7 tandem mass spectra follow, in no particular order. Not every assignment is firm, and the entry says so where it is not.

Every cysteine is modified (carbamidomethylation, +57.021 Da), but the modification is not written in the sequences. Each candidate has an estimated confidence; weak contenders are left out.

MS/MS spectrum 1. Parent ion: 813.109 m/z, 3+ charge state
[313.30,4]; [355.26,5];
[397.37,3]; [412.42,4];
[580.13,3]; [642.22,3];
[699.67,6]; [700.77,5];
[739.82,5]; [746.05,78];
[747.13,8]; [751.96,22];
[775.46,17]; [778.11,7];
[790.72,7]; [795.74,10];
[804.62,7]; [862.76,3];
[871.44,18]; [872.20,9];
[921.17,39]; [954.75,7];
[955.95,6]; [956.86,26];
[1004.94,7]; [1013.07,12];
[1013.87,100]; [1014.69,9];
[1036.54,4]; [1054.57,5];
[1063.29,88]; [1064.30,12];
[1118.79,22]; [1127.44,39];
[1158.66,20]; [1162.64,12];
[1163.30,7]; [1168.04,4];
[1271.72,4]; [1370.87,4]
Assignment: IAQVNAVDLDEVLNR(+10)K(+8)EDLEK(+8) (prob. 0.90)
PTMs: a heavy SILAC label on R15, a heavy SILAC label on K16 and a heavy SILAC label on K21 | Neutral mass: 2436.305 Da | Residues whose order the peaks leave open: D8-D18, L19-K21
Peak annotations:
y3	397.37
y14^2	871.44
y15^2	921.17
y16^2	956.86
y17^2	1013.87
y18^2	1063.29
y19^2	1127.44
y19^3	751.96
y20^2	1162.64
y20^3	775.46
b3	313.30
b4	412.42
b17-H2O^2	954.75

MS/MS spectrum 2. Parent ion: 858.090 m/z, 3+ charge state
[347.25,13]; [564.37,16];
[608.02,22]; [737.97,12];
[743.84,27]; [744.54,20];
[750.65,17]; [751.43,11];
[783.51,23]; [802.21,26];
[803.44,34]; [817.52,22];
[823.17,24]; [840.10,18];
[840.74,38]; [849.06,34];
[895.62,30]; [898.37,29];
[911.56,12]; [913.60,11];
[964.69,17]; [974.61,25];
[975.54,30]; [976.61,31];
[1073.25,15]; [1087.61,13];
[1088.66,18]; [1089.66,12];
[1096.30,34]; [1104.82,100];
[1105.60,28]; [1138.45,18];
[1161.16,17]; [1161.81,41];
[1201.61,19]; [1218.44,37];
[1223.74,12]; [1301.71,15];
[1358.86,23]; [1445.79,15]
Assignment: HNIPVSINHDSPYSIDQNLWGR(+10) (prob. 0.90)
PTMs: a heavy SILAC label on R22 | Neutral mass: 2571.248 Da | Residues whose order the peaks leave open: P4-D10, P12-Y13, S14-I15, Q17-L19, W20-R22
Peak annotations:
y6	783.51
y7	898.37
y11	1358.86
y12	1445.79
y19^2	1104.82
y20^2	1161.16
y21^2	1218.44
b10^2	564.37
b11^2	608.02
b13^2	737.97
b16^2	895.62
b19^2	1073.25
b3-H2O	347.25
b7-NH3	744.54

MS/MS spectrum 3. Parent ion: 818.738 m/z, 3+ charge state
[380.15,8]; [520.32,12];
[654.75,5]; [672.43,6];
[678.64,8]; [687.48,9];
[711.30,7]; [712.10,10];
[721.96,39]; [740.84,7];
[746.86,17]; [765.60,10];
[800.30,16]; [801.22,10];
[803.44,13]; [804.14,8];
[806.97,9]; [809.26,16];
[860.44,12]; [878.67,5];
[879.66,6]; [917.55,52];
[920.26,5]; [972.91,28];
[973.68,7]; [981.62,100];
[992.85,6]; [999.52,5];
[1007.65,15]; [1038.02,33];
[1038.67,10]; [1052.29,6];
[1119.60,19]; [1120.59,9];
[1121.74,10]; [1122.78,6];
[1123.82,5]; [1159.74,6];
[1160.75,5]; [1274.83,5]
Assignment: TDYIQNNYPTTK(+8)PIFACYTK(+8) (prob. 0.90)
PTMs: a heavy SILAC label on K12 and a heavy SILAC label on K20 | Neutral mass: 2453.192 Da | Residues whose order the peaks leave open: T1-D2, P9-K12, P13-K20
Peak annotations:
y8	1007.65
y12^2	721.96
y13^2	803.44
y14^2	860.44
y15^2	917.55
y16^2	981.62
y16^3	654.75
y17^2	1038.02
y18^2	1119.60
y18^3	746.86
b3	380.15
y16-H2O^2 or y16-NH3^2	972.91

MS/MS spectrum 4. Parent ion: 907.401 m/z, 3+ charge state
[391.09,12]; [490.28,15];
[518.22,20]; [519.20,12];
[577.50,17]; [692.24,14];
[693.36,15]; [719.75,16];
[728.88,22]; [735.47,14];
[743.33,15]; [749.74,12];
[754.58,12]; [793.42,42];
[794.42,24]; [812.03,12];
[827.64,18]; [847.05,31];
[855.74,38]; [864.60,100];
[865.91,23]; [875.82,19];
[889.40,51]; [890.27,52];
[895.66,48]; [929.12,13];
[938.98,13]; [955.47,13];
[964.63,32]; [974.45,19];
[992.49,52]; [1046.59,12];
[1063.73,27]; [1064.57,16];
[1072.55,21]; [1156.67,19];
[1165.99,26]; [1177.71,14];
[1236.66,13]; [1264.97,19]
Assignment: SNATSKDESFTSNSSNAQATDSVSER (prob. 0.90)
PTMs: none | Neutral mass: 2719.181 Da | Residues whose order the peaks leave open: S1-F10, T11-S14, T20-D21, S24-R26
Peak annotations:
y4	490.28
y5	577.50
y7	793.42
y8	864.60
y9	992.49
y10	1063.73
y11	1177.71
y16^2	827.64
b14^2	728.88
b18^2	929.12
b19^2	964.63
b21^2	1072.55
b23^2	1165.99
y10-NH3	1046.59
b23-H2O^2	1156.67
b25-H2O^2 or y12	1264.97
y7 13C	794.42
y10 13C	1064.57

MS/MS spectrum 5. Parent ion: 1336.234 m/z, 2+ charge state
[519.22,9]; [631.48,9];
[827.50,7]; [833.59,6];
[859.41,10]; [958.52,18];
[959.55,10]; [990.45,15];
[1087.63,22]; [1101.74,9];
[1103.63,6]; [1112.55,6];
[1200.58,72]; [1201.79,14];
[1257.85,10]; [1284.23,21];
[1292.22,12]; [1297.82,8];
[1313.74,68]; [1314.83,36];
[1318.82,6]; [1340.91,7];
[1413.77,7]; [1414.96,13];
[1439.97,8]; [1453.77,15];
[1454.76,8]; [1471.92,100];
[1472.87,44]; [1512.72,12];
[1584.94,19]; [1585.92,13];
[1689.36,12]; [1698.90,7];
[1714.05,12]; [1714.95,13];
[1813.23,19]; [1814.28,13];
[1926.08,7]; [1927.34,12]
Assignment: (+26)-VKDYVDIVEIGTPIIYNEGLPAVK (prob. 0.35)
Neutral mass: 2670.453 Da
Peak annotations:
y8	827.50
y9	990.45
y10	1103.63
y12	1313.74
y13	1414.96
y14	1471.92
y15	1584.94
y16	1714.05
y17	1813.23
y18	1926.08
b5	631.48
b7	859.41
b8	958.52
b9	1087.63
b10	1200.58
b11	1257.85
y14-H2O	1453.77
b12-H2O	1340.91
b8 13C	959.55
y12 13C	1314.83
y14-H2O 13C	1454.76
y14 13C	1472.87
y15 13C	1585.92
y16 13C	1714.95
y17 13C	1814.28

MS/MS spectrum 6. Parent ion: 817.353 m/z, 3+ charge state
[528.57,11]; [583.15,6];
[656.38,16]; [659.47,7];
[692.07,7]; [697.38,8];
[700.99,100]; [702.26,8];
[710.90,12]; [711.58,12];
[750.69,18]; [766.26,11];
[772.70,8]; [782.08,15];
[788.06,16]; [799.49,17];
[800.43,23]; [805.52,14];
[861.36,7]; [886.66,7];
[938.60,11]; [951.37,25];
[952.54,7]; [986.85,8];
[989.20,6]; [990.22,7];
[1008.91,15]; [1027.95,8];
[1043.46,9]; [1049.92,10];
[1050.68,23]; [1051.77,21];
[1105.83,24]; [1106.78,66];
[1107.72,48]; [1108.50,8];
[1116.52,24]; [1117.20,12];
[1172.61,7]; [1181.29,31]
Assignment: VYDETDEVVPDK(+8)NATSEDSEEA (prob. 0.90)
PTMs: a heavy SILAC label on K12 | Neutral mass: 2449.037 Da | Residues whose order the peaks leave open: V1-V8, P10-N13, A14-T15, E17-D18, S19-E20
Peak annotations:
y7	766.26
y9	938.60
y13^2	700.99
y14^2	750.69
b9	1050.68
b16^2	886.66
b18^2	1008.91
b20^2	1116.52
b21^2	1181.29
y19-H2O^2	1027.95
b8 or b17^2	951.37

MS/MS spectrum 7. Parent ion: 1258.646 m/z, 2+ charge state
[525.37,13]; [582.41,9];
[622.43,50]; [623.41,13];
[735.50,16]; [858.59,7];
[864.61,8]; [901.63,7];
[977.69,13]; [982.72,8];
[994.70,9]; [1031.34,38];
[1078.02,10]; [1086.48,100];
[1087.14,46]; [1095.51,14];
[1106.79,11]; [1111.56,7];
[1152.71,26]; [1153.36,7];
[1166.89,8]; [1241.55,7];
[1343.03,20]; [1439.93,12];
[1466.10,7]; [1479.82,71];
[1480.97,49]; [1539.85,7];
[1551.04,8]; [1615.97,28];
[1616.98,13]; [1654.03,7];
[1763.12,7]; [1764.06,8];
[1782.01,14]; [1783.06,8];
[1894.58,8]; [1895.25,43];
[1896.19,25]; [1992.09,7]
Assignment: AIPIFVFLNDQFEQETVWGPR(+10) (prob. 0.70)
Neutral mass: 2515.277 Da
Peak annotations:
y4	525.37
y8	982.72
y9	1111.56
y13	1615.97
y19^2	1166.89
b8	901.63
b17	1992.09
y13 13C	1616.98

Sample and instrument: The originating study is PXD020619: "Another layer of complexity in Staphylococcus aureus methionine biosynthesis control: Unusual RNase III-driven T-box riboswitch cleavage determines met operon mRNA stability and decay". Taxon: Staphylococcus aureus subsp. aureus str. Newman. Cleaved with trypsin. Fragment tolerance: 0.5 m/z.